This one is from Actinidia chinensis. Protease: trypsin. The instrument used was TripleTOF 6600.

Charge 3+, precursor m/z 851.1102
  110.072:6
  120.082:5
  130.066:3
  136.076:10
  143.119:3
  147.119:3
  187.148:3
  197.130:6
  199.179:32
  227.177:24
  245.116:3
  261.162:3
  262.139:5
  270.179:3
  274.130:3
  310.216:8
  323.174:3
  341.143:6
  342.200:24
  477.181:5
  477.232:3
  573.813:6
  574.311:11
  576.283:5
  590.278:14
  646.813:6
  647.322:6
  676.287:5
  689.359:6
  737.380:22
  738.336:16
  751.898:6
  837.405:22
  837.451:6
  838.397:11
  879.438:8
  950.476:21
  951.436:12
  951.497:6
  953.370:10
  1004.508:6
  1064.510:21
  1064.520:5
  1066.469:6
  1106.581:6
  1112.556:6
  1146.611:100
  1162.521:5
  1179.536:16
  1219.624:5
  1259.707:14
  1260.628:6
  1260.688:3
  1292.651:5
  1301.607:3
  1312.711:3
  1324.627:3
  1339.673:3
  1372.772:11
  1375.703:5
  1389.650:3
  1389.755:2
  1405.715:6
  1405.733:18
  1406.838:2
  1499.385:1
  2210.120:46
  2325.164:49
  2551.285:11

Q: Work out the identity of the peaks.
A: 262.139 (y2); 477.232 (y4); 738.336 (y6); 837.405 (y7); 950.476 (y8); 1146.611 (y10); 573.813 (y10(2+)); 1259.707 (y11); 1372.772 (y12); 2210.120 (y19); 737.380 (y19(3+)); 2325.164 (y20); 1219.624 (y21(2+)); 227.177 (b2); 342.200 (b3); 1179.536 (b10); 590.278 (b10(2+)); 1292.651 (b11); 646.813 (b11(2+)); 1405.715 (b12); 751.898 (b13(2+)); 245.116 (y2-NH3); 1162.521 (b10-NH3); 199.179 (a2); 197.130 (internal PV); 341.143 (internal DPQ); 110.072 (imm(H)); 120.082 (imm(F))

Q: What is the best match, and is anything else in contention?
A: LLDPQDC[Carbamidomethyl]VTHILPVIVNFSQDK, 99%